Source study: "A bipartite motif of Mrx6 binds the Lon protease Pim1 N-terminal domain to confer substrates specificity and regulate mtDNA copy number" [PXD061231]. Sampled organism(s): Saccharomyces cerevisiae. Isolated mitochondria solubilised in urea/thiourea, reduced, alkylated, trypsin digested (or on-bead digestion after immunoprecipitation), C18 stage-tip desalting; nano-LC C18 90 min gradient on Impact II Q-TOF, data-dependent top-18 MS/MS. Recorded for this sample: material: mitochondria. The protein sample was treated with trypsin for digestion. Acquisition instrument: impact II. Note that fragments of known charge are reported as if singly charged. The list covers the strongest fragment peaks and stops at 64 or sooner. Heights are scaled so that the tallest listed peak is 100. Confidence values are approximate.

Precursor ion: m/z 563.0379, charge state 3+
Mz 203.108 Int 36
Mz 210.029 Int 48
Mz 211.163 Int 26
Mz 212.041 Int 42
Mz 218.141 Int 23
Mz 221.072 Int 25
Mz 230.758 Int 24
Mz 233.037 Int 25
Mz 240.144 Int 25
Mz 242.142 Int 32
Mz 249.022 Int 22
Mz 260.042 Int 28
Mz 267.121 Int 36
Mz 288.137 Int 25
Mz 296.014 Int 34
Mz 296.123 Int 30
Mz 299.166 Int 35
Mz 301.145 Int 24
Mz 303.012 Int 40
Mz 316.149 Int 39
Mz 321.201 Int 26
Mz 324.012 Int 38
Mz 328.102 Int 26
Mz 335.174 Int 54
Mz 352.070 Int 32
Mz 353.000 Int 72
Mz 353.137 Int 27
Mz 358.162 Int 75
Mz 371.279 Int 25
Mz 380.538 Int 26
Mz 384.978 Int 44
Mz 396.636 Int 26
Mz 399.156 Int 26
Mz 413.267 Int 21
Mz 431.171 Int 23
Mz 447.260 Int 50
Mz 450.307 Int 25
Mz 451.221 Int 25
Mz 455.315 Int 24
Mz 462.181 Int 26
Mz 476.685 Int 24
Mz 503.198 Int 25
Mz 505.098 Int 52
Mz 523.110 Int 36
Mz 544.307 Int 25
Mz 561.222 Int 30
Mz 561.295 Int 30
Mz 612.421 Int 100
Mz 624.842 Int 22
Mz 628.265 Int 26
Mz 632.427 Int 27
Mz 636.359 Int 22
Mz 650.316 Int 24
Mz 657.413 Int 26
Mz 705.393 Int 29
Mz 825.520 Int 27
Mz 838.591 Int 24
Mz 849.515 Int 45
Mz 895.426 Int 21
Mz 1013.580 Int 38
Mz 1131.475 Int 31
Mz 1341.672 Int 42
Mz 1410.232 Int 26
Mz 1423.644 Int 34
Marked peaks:
612.421 y5
838.591 y7 +LL
455.315 y8^2+ +A
632.427 y11^2+ +QLL
849.515 b8
First choice: VVQPQLLALLPIVRK
Chance of being right: 0.90
Modifications: none | Molecular formula: C80H143N21O18 | Calculated monoisotopic mass: 1686.0920 Da | Error: -0.1 ppm | Matched intensity: 10% | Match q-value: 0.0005 | Protein: Acyl-coenzyme A oxidase (POX1, P13711) | Precursor neutral mass: 1686.092 Da | Residues whose order the peaks leave open: V1-P4, Q5-L7, P11-K15